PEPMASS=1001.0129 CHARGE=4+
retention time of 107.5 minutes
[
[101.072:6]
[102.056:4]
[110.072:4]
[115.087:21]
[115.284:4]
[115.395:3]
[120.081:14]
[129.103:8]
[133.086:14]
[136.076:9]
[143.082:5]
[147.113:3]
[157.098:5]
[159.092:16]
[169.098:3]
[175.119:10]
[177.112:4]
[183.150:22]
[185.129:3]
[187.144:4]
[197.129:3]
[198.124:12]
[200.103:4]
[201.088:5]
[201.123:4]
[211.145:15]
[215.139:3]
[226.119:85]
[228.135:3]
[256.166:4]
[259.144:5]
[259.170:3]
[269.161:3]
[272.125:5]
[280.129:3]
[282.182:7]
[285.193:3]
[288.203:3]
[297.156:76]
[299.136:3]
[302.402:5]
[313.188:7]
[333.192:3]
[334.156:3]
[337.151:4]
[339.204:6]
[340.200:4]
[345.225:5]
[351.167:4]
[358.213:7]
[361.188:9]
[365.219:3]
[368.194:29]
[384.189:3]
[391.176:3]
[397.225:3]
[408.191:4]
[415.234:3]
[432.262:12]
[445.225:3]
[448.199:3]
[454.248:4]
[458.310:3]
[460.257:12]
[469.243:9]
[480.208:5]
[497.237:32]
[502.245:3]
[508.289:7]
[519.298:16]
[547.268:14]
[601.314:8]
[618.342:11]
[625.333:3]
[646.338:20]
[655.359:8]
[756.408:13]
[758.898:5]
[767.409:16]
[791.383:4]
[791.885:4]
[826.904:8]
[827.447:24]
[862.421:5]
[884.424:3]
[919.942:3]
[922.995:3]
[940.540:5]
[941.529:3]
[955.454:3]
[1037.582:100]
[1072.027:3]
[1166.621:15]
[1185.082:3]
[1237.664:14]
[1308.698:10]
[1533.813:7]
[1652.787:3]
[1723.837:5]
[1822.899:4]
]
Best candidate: GVVGFWPAQSIQDDIHLYAEAAVPQAAEPIATFYGLR, secure, 99%
Formula: C186H274N46O53
Error: +1.6 ppm
Matched intensity: 59%
Bond coverage: 18 of 36
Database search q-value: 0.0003
Protein match: Methionine synthase (MTR, Q99707)
Residues: 1030-1066
Taxon: Homo sapiens
Order not fixed by the main ion series: G1-V2, P7-A22, P24-Q25, P29-I30
Ion assignments: 101.072 [Imm-Q], 102.056 [Imm-E], 110.072 [Imm-H], 120.081 [Imm-F], 129.103 [a2], 136.076 [Imm-Y], 157.098 [b2], 159.092 [Imm-W], 175.119 [y1], 256.166 [b3], 272.125 [int(AEA)], 282.182 [int(PIA)], 285.193 [a4], 288.203 [y2], 297.156 [int(PAQ)], 313.188 [b4], 339.204 [int(AAVP)], 345.225 [y3], 368.194 [int(PQAA)], 384.189 [int(PAQS)], 391.176 [int(GFW)], 432.262 [a5], 460.257 [b5], 497.237 [int(PQAAE)], 502.245 [int(FWPA)], 508.289 [y4], 519.298 [y9²⁺], 618.342 [a6], 625.333 [int(PAQSIQ)], 646.338 [b6], 655.359 [y5], 756.408 [y6], 758.898 [y14-NH3²⁺], 767.409 [y14²⁺], 827.447 [y7], 1037.582 [y9], 1166.621 [y10], 1185.082 [b22²⁺], 1237.664 [y11], 1308.698 [y12], 1533.813 [y14]

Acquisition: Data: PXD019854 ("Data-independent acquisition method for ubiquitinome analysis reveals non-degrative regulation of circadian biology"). The sample comes from Homo sapiens. Sample details: strain: U2OS; material: cells; treatment: MG132 (proteasome inhibitor); dose: 10 µM; time: 4 h; medium: DMEM with 10% fetal bovine serum; extract: diGly (K-ε-GG) antibody enrichment; fraction: pool P2. Digestion of the proteins employed trypsin. Which instrument and fragmentation? Q Exactive and HCD.